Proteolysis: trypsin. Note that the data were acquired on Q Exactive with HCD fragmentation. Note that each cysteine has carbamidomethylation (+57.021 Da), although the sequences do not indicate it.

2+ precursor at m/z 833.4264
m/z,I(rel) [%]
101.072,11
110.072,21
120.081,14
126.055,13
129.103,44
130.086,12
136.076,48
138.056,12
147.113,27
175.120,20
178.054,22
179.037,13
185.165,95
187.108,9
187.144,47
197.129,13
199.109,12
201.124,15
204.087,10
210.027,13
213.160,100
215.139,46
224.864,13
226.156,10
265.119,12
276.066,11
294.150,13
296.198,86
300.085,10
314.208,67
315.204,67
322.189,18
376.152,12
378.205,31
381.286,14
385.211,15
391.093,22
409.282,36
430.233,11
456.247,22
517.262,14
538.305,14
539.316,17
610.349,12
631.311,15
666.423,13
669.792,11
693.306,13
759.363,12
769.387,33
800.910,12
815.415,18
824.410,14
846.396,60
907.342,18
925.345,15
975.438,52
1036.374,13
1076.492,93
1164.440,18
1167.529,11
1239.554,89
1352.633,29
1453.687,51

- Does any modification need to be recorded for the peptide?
  Modifications to report: none.

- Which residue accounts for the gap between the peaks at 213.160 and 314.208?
  The spacing of 101.048 matches threonine (T), whose residue mass is 101.048.

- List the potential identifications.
  IVTLYTESQNSDPAK [0.99]

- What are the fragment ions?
  imm(Q) (101.072), y1-H2O (129.103), y1-NH3 (130.086), imm(Y) (136.076), y1 (147.113), a2 (185.165), int TL-CO (187.144), int TL-H2O (197.129), y2-NH3 (201.124), b2 (213.160), int TL (215.139), int YT (265.119), b3-H2O (296.198), b3 (314.208), y3 (315.204), int TLY (378.205), b4-H2O (409.282), y4 (430.233), y5 (517.262), y6 (631.311), y7 (759.363), precursor-H2O^2 (824.410), y8 (846.396), y9 (975.438), y10 (1076.492), y11 (1239.554), y12 (1352.633), y13 (1453.687)

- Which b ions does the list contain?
  b2 and b3.

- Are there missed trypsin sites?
  No missed cleavages.